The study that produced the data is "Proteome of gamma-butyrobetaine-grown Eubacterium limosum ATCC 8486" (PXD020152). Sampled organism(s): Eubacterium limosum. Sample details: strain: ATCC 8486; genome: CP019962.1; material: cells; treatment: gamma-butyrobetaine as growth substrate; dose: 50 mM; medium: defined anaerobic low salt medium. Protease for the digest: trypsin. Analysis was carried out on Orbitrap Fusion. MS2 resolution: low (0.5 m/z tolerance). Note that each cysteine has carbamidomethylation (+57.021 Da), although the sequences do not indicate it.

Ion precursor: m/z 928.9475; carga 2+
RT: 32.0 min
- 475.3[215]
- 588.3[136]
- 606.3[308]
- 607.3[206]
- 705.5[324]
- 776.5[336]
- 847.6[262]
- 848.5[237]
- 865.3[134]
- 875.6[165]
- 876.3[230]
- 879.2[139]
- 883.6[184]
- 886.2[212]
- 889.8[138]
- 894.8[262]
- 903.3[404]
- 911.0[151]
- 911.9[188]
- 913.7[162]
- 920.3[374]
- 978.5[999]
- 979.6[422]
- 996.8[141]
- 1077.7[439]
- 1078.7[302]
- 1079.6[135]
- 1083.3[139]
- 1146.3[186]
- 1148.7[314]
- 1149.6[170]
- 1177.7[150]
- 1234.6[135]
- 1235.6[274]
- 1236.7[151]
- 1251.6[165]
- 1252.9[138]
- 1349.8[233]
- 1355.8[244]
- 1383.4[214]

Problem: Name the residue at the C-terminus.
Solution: It is lysine (K).

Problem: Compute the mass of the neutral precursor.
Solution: Neutral mass = 2 × (m/z − 1.00728) = 1855.880 Da.

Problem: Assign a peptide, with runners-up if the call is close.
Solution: LSGSYNSAVMAAVMAQEK
Certainty: high, 99%
Not ruled out: none close

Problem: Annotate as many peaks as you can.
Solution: y9 978.5 | y10 1077.7 | y9 M+1 979.6 | parent-H2O(2+) 920.3 | y7 776.5 | y6 705.5 | y11 1148.7 | y5 606.3 | y10 M+1 1078.7 | y12 1235.6 | y8 847.6 | y13 1349.8 | y4 475.3 | y11 M+1 1149.6 | b13 1251.6 | y12 M+1 1236.7 | y5-H2O 588.3 | b13-NH3 1234.6

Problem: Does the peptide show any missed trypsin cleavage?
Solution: Zero missed sites.